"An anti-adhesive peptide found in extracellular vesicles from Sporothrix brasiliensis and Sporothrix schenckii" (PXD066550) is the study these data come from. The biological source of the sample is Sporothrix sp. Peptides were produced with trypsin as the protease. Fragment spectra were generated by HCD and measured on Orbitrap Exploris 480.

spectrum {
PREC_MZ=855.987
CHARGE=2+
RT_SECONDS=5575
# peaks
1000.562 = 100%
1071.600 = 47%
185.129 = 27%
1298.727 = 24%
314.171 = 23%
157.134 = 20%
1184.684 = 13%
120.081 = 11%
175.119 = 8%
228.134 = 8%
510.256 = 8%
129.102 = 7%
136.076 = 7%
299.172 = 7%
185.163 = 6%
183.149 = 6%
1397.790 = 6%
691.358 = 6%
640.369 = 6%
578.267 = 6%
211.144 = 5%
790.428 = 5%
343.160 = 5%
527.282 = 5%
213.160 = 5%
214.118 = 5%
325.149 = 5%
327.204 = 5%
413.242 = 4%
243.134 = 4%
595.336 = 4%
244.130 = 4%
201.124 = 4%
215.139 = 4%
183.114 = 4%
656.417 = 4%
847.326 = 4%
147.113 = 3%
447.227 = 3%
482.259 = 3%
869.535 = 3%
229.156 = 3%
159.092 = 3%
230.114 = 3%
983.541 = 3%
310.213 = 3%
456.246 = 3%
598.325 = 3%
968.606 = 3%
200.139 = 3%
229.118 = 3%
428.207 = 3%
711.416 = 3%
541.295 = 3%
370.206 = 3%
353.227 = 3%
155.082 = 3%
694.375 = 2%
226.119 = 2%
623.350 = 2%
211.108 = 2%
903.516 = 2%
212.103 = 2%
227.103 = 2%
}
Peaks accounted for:
y9 1000.562
y10 1071.600
b2 185.129
y12 1298.727
b3 314.171
a2 157.134
y11 1184.684
y1 175.119
int NL 228.134
b5-NH3 510.256
int NLA 299.172
int PI-CO 183.149
y13 1397.790
y6 691.358
b6 640.369
y5 578.267
int PI 211.144
y7 790.428
int EVN 343.160
b5 527.282
int IV 213.160
int VN 214.118
int EVN-H2O 325.149
int VNL 327.204
b4 413.242
int LE 243.134
int EV-CO 201.124
int LE-CO 215.139
y4 447.227
y9-NH3 983.541
int PIV 310.213
int LEVN 456.246
int NL-CO 200.139
int EV 229.118
b7-NH3 694.375
int EV-H2O 211.108
y8 903.516
Best match: ALEVNLAPIVIMASNR
How sure: 99%
Also possible: none found
Modified residues: none
Chemical formula: C75H131N21O22S
Calculated monoisotopic mass: 1709.9498 Da
Matched intensity: 80%
Precursor neutral mass: 1709.959 Da
Order not shown by the fragments: A1-L2, A13-N15